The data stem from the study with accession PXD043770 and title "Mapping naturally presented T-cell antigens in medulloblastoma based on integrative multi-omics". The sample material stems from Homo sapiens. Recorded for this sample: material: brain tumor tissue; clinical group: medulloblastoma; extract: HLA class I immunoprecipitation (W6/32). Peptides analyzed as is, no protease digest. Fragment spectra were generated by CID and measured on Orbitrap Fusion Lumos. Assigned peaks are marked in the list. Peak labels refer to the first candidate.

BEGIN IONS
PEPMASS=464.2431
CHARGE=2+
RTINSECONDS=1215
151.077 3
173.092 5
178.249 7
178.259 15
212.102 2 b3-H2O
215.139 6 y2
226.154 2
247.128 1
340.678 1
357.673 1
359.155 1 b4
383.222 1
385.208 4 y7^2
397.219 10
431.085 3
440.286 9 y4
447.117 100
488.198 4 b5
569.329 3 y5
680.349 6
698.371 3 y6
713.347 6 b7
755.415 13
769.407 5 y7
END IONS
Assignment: ASAEEPKPV (confident)
PTMs: none
Theoretical neutral mass: 926.4709 Da
Intensity explained: 20%
Bonds covered: 5 of 8
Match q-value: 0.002
Organism: Homo sapiens
Precursor neutral mass: 926.472 Da